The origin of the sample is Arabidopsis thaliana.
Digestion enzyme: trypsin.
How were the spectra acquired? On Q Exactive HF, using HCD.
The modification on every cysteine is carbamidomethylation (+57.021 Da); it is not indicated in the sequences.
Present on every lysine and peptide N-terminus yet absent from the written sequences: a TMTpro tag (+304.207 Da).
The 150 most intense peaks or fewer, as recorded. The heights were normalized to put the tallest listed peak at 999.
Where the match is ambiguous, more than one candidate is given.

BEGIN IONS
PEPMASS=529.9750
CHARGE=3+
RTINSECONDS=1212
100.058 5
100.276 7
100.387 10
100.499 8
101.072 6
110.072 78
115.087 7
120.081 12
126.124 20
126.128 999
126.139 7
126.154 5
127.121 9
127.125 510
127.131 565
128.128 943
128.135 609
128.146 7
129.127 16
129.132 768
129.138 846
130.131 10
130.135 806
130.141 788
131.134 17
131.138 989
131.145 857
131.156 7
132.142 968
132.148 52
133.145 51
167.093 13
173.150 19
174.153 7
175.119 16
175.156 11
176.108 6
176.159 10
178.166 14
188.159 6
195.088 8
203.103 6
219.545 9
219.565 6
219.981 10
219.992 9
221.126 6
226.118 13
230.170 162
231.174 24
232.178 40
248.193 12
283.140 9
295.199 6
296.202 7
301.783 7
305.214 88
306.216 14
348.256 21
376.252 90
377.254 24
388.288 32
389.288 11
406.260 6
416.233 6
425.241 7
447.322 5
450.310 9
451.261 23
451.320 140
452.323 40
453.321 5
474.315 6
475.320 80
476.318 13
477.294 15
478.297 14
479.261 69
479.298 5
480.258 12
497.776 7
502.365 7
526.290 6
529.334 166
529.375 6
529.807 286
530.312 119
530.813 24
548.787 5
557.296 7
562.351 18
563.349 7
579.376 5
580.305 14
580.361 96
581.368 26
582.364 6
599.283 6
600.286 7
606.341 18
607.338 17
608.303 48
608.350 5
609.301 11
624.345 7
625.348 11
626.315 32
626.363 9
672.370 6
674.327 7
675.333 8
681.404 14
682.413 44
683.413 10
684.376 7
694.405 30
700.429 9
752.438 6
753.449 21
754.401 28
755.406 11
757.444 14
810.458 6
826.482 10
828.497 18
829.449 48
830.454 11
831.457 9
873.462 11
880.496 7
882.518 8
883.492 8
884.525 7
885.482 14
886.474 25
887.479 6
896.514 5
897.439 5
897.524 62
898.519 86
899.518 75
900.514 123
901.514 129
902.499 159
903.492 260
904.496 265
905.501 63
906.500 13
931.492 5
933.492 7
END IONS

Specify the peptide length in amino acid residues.
Residue count: 9.

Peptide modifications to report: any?
Modifications to report: none.

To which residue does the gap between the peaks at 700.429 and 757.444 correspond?
It works out to 57.015, which fits glycine (G) (residue mass 57.021).

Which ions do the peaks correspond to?
451.320 → y1 +K
580.361 → y2 +E
694.405 → y3 +N
416.233 → y4 2+ +H
557.296 → y7 2+ +PQG
376.252 → b1 +A
475.320 → b2 +V
700.429 → b4 +PQ
757.444 → b5 +G
562.351 → y2-H2O
548.787 → y7-NH3 2+
682.413 → b4-H2O
348.256 → a1
447.322 → a2
283.140 → internal-PQG
101.072 → imm(Q)
110.072 → imm(H)
305.214 → cleaved tag
126.124 → tag reporter
126.128 → tag reporter
127.121 → tag reporter
127.125 → tag reporter
127.131 → tag reporter
128.128 → tag reporter
128.135 → tag reporter
129.127 → tag reporter
129.132 → tag reporter
129.138 → tag reporter
130.131 → tag reporter
130.135 → tag reporter
130.141 → tag reporter
131.134 → tag reporter
131.138 → tag reporter
131.145 → tag reporter
132.142 → tag reporter
132.148 → tag reporter
133.145 → tag reporter
306.216 → cleaved tag isotope
377.254 → b1 isotope
452.323 → y1 isotope
563.349 → y2-H2O isotope
581.368 → y2 isotope
683.413 → b4-H2O isotope

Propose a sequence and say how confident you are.
AVPQGHNEK
Confidence in the match: confident

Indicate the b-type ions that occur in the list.
b1, b2, b4 and b5.

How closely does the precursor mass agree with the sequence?
Calculated m/z: 529.9748; error: +0.4 ppm.